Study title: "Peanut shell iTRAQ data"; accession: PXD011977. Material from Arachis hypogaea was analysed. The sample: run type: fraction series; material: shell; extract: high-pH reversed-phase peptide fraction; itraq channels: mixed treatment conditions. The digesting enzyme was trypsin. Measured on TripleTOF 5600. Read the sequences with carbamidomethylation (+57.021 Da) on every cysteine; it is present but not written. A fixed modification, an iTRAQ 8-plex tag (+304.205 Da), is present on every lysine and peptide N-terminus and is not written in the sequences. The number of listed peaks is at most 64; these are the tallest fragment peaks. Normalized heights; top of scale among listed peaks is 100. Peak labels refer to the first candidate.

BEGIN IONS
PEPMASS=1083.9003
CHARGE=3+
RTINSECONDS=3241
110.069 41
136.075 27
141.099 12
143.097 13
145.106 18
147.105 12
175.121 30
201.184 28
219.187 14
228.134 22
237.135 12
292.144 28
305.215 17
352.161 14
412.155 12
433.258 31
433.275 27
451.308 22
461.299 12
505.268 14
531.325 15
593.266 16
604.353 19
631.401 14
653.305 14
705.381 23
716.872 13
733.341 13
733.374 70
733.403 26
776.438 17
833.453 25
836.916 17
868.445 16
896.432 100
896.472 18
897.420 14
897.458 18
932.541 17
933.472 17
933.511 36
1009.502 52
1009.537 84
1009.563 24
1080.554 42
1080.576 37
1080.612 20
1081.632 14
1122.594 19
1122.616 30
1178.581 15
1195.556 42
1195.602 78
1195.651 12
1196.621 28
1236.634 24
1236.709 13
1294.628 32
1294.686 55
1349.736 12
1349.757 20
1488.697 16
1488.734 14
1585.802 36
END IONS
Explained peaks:
m/z 175.121: y1
m/z 531.325: y5
m/z 933.511: y9
m/z 1080.576: y10
m/z 1195.602: y11
m/z 1294.686: y12
m/z 1488.734: y14
m/z 1585.802: y15
m/z 836.916: y16++
m/z 433.275: b1
m/z 733.374: b4
m/z 896.432: b5
m/z 1009.537: b6
m/z 1122.616: b7
m/z 1236.634: b8
m/z 1349.736: b9
m/z 1178.581: y11-NH3
m/z 868.445: a5
m/z 228.134: internal IN
m/z 237.135: internal HV
m/z 292.144: internal PGH
m/z 352.161: internal HVD
m/z 653.305: internal PGHVDF
m/z 110.069: H immonium
m/z 136.075: Y immonium
m/z 305.215: tag ion
Likeliest peptide: QGNEYLINLIDSPGHVDFSSEVTAALR (secure, 99%)
PTMs: only the fixed ones
Theoretical neutral mass: 3248.6620 Da
Backbone bonds with an ion: 16 of 26